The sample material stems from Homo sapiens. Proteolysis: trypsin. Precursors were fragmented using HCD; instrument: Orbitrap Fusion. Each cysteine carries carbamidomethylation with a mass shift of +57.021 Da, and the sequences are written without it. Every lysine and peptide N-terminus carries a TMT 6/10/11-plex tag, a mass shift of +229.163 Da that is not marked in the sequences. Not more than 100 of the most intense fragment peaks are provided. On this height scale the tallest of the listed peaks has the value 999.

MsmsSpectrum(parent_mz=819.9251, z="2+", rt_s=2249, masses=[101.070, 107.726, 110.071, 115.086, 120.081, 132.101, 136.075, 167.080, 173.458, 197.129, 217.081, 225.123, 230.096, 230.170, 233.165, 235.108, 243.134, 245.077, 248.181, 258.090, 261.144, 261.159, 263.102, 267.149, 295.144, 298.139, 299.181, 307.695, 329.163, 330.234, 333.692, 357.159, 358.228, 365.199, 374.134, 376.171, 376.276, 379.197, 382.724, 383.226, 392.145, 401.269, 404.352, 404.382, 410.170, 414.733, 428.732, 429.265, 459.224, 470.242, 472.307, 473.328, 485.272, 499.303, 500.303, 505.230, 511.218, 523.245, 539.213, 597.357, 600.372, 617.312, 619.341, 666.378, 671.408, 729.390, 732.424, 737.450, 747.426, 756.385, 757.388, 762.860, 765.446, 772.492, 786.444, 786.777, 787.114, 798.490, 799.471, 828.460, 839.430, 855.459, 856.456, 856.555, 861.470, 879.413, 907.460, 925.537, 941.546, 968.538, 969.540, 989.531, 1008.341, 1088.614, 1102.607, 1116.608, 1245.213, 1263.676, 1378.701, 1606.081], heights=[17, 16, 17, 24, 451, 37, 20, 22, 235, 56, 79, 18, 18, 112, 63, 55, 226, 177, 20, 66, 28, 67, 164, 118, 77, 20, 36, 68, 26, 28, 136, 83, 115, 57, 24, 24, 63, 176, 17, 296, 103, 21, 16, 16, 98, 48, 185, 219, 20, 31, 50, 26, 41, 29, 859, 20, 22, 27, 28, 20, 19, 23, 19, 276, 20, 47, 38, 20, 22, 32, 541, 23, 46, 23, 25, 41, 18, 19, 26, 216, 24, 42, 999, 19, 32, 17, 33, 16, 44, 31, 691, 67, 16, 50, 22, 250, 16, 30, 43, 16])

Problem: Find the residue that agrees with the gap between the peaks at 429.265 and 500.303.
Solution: The gap amounts to 71.038; the matching residue is alanine (A) at residue mass 71.037.

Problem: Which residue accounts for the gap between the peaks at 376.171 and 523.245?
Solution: The residue matching the gap of 147.074 is phenylalanine (F), residue mass 147.068.

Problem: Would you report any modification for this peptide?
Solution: Modifications to report: none.

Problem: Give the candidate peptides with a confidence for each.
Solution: QAAPCVLFFDEL, probability 99%

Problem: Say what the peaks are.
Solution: Q immonium at 101.070, F immonium at 120.081, y1 at 132.101, internal DE-CO at 217.081, internal PC-CO at 230.096, tag ion at 230.170, internal LF-CO at 233.165, internal FD-CO at 235.108, y2-H2O at 243.134, internal DE at 245.077, internal PC at 258.090, y2 at 261.144, internal LF at 261.159, internal FD at 263.102, internal FF-CO at 267.149, internal FF at 295.144, a1 at 330.234, internal PCV at 357.159, b1 at 358.228, internal FDE-H2O at 374.134, y3 at 376.171, internal FDE at 392.145, a2 at 401.269, internal FFD at 410.170, b2 at 429.265, internal PCVL at 470.242, a3 at 472.307, b3 at 500.303, y4-H2O at 505.230, y4 at 523.245, internal FFDE at 539.213, b4 at 597.357, internal PCVLF at 617.312, a5 at 729.390, b5 at 757.388, a6 at 828.460, b6-NH3 at 839.430, b6 at 856.456, a7 at 941.546, b7 at 969.540, a8 at 1088.614, b8 at 1116.608, b9 at 1263.676, b10 at 1378.701